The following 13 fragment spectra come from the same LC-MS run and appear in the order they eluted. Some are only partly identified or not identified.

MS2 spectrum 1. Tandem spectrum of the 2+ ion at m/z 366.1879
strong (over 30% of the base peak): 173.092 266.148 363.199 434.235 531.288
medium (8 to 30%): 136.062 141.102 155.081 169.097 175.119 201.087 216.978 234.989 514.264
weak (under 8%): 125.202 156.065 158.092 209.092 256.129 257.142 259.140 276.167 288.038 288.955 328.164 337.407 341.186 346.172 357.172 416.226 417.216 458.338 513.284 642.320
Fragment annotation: y1 +R at 175.119; y2 +T at 276.167; y3 +S at 363.199; y4 +A at 434.235; y5 +P at 531.288; y5 2+ at 266.148; b2 +AE at 201.087; y1-NH3 at 158.092; y2-NH3 at 259.140; y3-NH3 at 346.172; y4-H2O at 416.226; y5-NH3 at 514.264; y5-H2O 2+ at 257.142; y6-H2O at 642.320; a2 at 173.092; int. PA-CO at 141.102; int. PA at 169.097; int. PAS at 256.129
Putative IDs: {"AEPASTR": "near certain, 99%"}
Monoisotopic mass: 730.3610 Da
Cleavages seen: 5 of 6
Specificity: one end was not made by the enzyme
Order not shown by the fragments: A1-E2

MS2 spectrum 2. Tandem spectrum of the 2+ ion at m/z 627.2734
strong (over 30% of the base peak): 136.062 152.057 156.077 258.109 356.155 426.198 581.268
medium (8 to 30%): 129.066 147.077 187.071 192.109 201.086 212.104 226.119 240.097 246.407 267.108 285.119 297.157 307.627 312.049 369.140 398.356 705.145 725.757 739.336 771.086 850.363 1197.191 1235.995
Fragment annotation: y1 +H at 156.077; y2 +E at 285.119; y3 +A at 356.155; y5 +PQ at 581.268; y7 +SA at 739.336; b2 +EG at 187.071; b3 +A at 258.109; y2-H2O at 267.108; y8-NH3 at 850.363; b3-H2O at 240.097; b4-H2O at 369.140; int. GA at 129.066; int. AE at 201.086; int. PQ at 226.119; int. APQ at 297.157; int. PQAE at 426.198
Putative IDs: {"EGAEQSAPQAEH": "near certain, 99%"}
Monoisotopic mass: 1252.5320 Da
Cleavages seen: 7 of 11
Specificity: one end was not made by the enzyme
Order not shown by the fragments: E1-G2, E4-Q5, S6-A7, P8-Q9

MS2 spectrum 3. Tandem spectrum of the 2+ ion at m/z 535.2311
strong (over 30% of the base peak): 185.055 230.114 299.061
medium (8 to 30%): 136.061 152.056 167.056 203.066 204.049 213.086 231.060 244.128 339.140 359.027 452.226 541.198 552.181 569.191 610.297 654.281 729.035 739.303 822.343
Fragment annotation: y2 +PN at 230.114; b2 +DD at 231.060; b6 at 569.191; b8 +IG at 739.303; y2-NH3 at 213.086; b9-H2O at 822.343; a2 at 203.066; a6 at 541.198; int. GGSH at 339.140
Putative IDs: {"DDGGSHIGTPN": "very likely, 90%"}
Monoisotopic mass: 1068.4472 Da
Cleavages seen: 4 of 10
Specificity: one end was not made by the enzyme
Order not shown by the fragments: G3-H6, I7-G8, P10-N11

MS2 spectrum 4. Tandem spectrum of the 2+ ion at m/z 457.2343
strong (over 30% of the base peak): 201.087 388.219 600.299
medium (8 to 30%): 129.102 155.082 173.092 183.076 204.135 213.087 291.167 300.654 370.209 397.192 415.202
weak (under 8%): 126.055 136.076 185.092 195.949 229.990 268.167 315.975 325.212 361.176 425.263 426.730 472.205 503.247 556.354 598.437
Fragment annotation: y2 +GK at 204.135; y3 +S at 291.167; y4 +P at 388.219; y5 +D at 503.247; y6 +P at 600.299; y6 2+ at 300.654; b2 +EA at 201.087; y1-H2O at 129.102; y4-H2O at 370.209; b2-H2O at 183.076; a2 at 173.092; int. PS at 185.092; int. PD at 213.087
Putative IDs: {"EAIPDPSGK": "near certain, 99%"}
Monoisotopic mass: 912.4553 Da
Cleavages seen: 6 of 8
Specificity: one end was not made by the enzyme
Order not shown by the fragments: E1-A2, G8-K9

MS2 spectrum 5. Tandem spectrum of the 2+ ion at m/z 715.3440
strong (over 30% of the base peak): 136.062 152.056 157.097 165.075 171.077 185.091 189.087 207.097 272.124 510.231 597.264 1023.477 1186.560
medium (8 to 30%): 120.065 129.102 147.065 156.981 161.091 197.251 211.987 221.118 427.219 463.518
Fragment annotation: y1 +T at 120.065; y2 +S at 207.097; b2 +SP at 185.091; b5 +PNN at 510.231; b6 +S at 597.264; b10 at 1023.477; y2-H2O at 189.087; a2 at 157.097; int. PITD at 427.219
Putative IDs: {"SPPNNSPITDVTST": "very likely, 90%"}
Monoisotopic mass: 1428.6733 Da
Cleavages seen: 6 of 13
Specificity: one end was not made by the enzyme
Order not shown by the fragments: S1-P2, P3-N5, P7-D10, V11-T12

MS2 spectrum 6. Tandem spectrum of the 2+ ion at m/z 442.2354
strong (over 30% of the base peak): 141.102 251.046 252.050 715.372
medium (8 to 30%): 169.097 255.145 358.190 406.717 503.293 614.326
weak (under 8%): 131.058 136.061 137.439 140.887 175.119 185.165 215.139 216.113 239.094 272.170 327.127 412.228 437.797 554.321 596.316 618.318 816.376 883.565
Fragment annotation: y1 +R at 175.119; y7 at 715.372; y7 2+ at 358.190; y8 2+ +P at 406.717; b2 +AP at 169.097; a2 at 141.102
Putative IDs: {"APEGPGSLR": "toss-up, 40%"}

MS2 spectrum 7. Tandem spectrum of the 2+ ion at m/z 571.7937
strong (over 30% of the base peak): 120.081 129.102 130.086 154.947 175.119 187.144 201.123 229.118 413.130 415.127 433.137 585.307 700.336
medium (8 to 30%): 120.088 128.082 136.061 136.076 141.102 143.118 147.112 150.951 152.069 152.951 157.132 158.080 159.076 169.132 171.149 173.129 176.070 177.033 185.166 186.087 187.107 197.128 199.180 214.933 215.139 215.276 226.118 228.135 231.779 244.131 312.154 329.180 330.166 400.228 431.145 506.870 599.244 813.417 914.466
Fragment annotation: y1 +R at 175.119; y4 +PAG at 400.228; y6 +GQ at 585.307; y7 +D at 700.336; y8 +I at 813.417; y9 +T at 914.466; b2 +DI at 229.118; b3 +T at 330.166; b3-H2O at 312.154; a2 at 201.123; int. PAG at 226.118
Putative IDs: {"DITIDGQPAGR": "near certain, 99%"}
Monoisotopic mass: 1141.5728 Da
Cleavages seen: 6 of 10
Specificity: one end was not made by the enzyme
Order not shown by the fragments: D1-I2, G6-Q7, P8-G10

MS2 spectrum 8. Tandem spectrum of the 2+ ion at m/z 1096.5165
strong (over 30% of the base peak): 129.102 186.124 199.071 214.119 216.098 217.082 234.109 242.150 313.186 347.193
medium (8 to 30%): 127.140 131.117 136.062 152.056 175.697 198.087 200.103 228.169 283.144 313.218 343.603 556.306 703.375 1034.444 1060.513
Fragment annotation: y2 +QS at 234.109; y3 +I at 347.193; b2 +NV at 214.119; b3 +V at 313.186; b5 +KD at 556.306; b6 +F at 703.375; b10 at 1060.513; y2-H2O at 216.098; y2-NH3 at 217.082; a2 at 186.124; int. AAG at 200.103; int. VK at 228.169; int. IQ at 242.150
Putative IDs: {"NVVKDFGADNTGQNDAAGAIQS": "very likely, 90%"}
Monoisotopic mass: 2191.0142 Da
Cleavages seen: 7 of 21
Specificity: one end was not made by the enzyme
Order not shown by the fragments: N1-V2, K4-D5, G7-N10, T11-A19, Q21-S22

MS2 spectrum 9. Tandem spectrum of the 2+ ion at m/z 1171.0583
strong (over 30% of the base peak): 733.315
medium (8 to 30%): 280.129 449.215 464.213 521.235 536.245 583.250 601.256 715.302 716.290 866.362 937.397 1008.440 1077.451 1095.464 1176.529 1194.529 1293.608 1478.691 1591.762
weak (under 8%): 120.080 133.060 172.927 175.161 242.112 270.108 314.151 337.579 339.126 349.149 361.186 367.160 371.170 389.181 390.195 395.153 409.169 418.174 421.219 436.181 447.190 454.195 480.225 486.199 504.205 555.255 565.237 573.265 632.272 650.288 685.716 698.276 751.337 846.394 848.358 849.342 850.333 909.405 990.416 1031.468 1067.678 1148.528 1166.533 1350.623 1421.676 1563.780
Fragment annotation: y1 +N at 133.060; y2 +F at 280.129; y3 +S at 367.160; y4 +P at 464.213; y5 +G at 521.235; y7 +PD at 733.315; y8 +I at 846.394; y11 +GAG at 1031.468; y3-H2O at 349.149; y4-NH3 at 447.190; y5-NH3 at 504.205; y7-H2O at 715.302; y7-NH3 at 716.290; b4-NH3 at 449.215; b5-NH3 at 536.245; b6-NH3 at 650.288; b7-NH3 at 751.337; b8-NH3 at 866.362; b9-NH3 at 937.397; b10-NH3 at 1008.440; b11-NH3 at 1095.464; b12-NH3 at 1194.529; b13-NH3 at 1293.608; b14-NH3 at 1350.623; b15-NH3 at 1421.676; b16-NH3 at 1478.691; b17-NH3 at 1591.762; int. GPS at 242.112; int. PDG at 270.108; int. GPSF at 389.181; int. PDGPS at 454.195; immonium F at 120.080
Putative IDs: {"QVTHSNTDAASVVGAGIPDGPSFN": "very likely, 90%"}
Monoisotopic mass: 2340.0982 Da
Cleavages seen: 8 of 23
Specificity: one end was not made by the enzyme
Order not shown by the fragments: Q1-V13, G14-G16, P18-D19

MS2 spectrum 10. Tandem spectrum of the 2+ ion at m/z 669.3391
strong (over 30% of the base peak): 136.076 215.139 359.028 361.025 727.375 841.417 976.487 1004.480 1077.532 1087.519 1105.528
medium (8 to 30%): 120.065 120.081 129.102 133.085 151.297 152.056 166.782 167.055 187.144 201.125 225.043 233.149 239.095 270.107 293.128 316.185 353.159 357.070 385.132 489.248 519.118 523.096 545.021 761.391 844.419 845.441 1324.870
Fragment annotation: y1 +T at 120.065; y2 +L at 233.149; b7 at 727.375; b9 +GG at 841.417; b10 +Y at 1004.480; b11 +T at 1105.528; y2-H2O at 215.139; y3-H2O at 316.185; b11-H2O at 1087.519; a10 at 976.487; a11 at 1077.532; immonium Y at 136.076
Putative IDs: {"GADLRVDGGYTLT": "very likely, 90%"}
Monoisotopic mass: 1336.6623 Da
Cleavages seen: 5 of 12
Specificity: one end was not made by the enzyme
Order not shown by the fragments: G1-D7

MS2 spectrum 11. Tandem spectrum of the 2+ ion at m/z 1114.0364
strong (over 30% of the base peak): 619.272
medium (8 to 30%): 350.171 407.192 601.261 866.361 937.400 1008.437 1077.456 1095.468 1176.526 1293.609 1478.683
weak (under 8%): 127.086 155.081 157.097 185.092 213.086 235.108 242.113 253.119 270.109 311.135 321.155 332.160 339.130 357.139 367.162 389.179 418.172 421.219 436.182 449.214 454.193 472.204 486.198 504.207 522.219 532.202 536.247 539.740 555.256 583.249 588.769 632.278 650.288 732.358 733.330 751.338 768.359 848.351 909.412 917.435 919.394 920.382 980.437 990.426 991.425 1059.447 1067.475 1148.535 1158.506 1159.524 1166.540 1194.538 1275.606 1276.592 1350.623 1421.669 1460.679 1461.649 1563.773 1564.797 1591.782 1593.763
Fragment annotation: y2 +SF at 253.119; y3 +P at 350.171; y4 +G at 407.192; y5 +D at 522.219; y6 +P at 619.272; y7 +I at 732.358; y10 +GAG at 917.435; b7 at 768.359; y2-H2O at 235.108; y3-H2O at 332.160; y4-H2O at 389.179; y5-H2O at 504.207; y6-H2O at 601.261; b4-NH3 at 449.214; b5-NH3 at 536.247; b6-NH3 at 650.288; b7-NH3 at 751.338; b8-NH3 at 866.361; b9-NH3 at 937.400; b10-NH3 at 1008.437; b11-NH3 at 1095.468; b12-NH3 at 1194.538; b13-NH3 at 1293.609; b14-NH3 at 1350.623; b15-NH3 at 1421.669; b16-NH3 at 1478.683; b17-NH3 at 1591.782; int. GP-CO at 127.086; int. GP at 155.081; int. VG at 157.097; int. PS at 185.092; int. PD at 213.086; int. GPS at 242.113; int. PDG at 270.109; int. DGPS at 357.139; int. PDGP at 367.162; int. PDGPS at 454.193
Putative IDs: {"QVTHSNTDAASVVGAGIPDGPSF": "very likely, 90%"}
Monoisotopic mass: 2226.0553 Da
Cleavages seen: 8 of 22
Specificity: one end was not made by the enzyme
Order not shown by the fragments: Q1-T7, D8-V13, G14-G16, S22-F23

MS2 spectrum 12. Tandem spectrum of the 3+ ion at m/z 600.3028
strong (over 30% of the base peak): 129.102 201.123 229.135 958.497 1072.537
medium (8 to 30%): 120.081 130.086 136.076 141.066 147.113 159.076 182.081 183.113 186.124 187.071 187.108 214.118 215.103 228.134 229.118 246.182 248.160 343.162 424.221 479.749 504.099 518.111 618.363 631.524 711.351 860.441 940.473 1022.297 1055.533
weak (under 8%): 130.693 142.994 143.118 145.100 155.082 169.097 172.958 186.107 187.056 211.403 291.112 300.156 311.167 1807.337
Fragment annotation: y1 +K at 147.113; y2 +T at 248.160; y5 +VRD at 618.363; y8 +PNE at 958.497; y8 2+ at 479.749; y9 +N at 1072.537; b2 +AD at 187.071; y1-H2O at 129.102; y1-NH3 at 130.086; y8-H2O at 940.473; a2 at 159.076; int. DLN at 343.162
Putative IDs: {"ADVDLNVNPNEVRDTK": "very likely, 90%"}
Monoisotopic mass: 1797.8857 Da
Cleavages seen: 6 of 15
Specificity: one end was not made by the enzyme
Order not shown by the fragments: A1-D2, V3-V7, P9-E11, V12-D14

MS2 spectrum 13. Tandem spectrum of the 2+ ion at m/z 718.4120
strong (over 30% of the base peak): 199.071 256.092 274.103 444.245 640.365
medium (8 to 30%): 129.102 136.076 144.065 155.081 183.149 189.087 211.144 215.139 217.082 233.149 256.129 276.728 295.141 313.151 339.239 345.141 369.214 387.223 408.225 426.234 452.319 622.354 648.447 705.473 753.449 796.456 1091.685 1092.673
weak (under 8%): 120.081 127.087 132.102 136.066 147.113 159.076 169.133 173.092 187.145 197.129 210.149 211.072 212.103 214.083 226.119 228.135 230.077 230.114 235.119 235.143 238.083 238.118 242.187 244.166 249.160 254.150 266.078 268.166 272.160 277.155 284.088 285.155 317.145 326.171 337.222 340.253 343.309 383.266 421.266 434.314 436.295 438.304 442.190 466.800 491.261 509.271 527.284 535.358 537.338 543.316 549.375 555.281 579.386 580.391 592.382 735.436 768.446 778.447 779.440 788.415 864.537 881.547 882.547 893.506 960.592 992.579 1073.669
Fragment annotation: y1 +L at 132.102; y2 +T at 233.149; y4 +PG at 387.223; y5 +G at 444.245; y6 +V at 543.316; y7 +P at 640.365; y8 +I at 753.449; y9 +K at 881.547; y11 +PI at 1091.685; b2 +DT at 217.082; b3 +G at 274.103; b4 +A at 345.141; b5 +P at 442.190; b6 +I at 555.281; b8 +KI at 796.456; b9 +P at 893.506; b10 +V at 992.579; y2-H2O at 215.139; y3-H2O at 272.160; y4-H2O at 369.214; y5-H2O at 426.234; y7-H2O at 622.354; y8-H2O at 735.436; y11-H2O at 1073.669; y11-H2O 2+ at 537.338; b2-H2O at 199.071; b3-H2O at 256.092; b8-H2O at 778.447; b8-NH3 at 779.440; a2 at 189.087; a4 at 317.145; a6 at 527.284; int. GP-CO at 127.087; int. GP at 155.081; int. TG at 159.076; int. PV-CO at 169.133; int. PI-CO at 183.149; int. PV at 197.129; int. PI at 211.144; int. GPG at 212.103; int. GAP at 226.119; int. TGA at 230.114; int. PGT-H2O at 238.118; int. IK at 242.187; int. PVG at 254.150; int. PGT at 256.129; int. GPGT at 313.151; int. PIK at 339.239; int. PVGPG at 408.225; int. KIPV at 438.304; int. PIKI at 452.319; int. PVGPGT at 509.271; int. PIKIP at 549.375; int. PIKIPV at 648.447; y9 isotope at 882.547
Putative IDs: {"DTGAPIKIPVGPGTL": "near certain, 99%"}
Monoisotopic mass: 1434.8082 Da
Cleavages seen: 12 of 14
Specificity: one end was not made by the enzyme
Order not shown by the fragments: D1-T2, P12-G13

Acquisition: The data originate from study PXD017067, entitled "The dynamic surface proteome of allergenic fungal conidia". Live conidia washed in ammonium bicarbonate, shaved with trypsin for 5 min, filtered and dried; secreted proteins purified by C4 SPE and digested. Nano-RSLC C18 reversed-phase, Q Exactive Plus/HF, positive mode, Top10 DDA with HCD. Conditions of this sample: strain: CEA10; material: resting conidia. The peptides come from proteins digested with trypsin.